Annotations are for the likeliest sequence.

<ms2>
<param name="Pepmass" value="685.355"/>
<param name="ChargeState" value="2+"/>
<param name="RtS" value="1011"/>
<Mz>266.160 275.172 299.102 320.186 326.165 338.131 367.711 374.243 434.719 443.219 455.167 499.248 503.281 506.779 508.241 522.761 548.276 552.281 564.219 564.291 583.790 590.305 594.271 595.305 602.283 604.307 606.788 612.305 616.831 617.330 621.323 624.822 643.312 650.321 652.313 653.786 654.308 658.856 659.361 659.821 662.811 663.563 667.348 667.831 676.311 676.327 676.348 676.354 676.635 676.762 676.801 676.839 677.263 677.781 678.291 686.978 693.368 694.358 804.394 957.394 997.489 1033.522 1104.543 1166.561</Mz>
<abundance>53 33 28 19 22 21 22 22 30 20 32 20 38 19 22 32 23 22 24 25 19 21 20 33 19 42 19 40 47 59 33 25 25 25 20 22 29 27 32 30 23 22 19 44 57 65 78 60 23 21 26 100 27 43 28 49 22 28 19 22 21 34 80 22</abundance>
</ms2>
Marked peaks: b(2) 266.160; y(3) 275.172; y(4) 374.243; y(5) 503.281; b(10)^2+ 548.276; b(11)^2+ 583.790; y(6) 590.305; b(12)^2+ 612.305; y(12)^2+ 616.831; y(12)^2+ M+1 617.330; b(6)-NH3 676.348; precursor-H2O^2+ 676.354; precursor-NH3^2+ 676.839; b(6) 693.368; y(10) 1033.522; y(11) 1104.543; b(11) 1166.561
Likeliest peptide: HKAEQVSSEVAGK
Certainty: 0.99
Theoretical neutral mass: 1368.6997 Da
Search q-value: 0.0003
Species: Phocaeicola dorei

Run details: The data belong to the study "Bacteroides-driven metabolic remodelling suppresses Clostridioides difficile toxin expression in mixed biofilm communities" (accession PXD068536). The sample was prepared from Phocaeicola dorei CL02T00C15. Experimental condition: strain: CL02T00C15; medium: SAB+ broth. The peptides result from digestion with trypsin. The measurements were made on timsTOF Pro.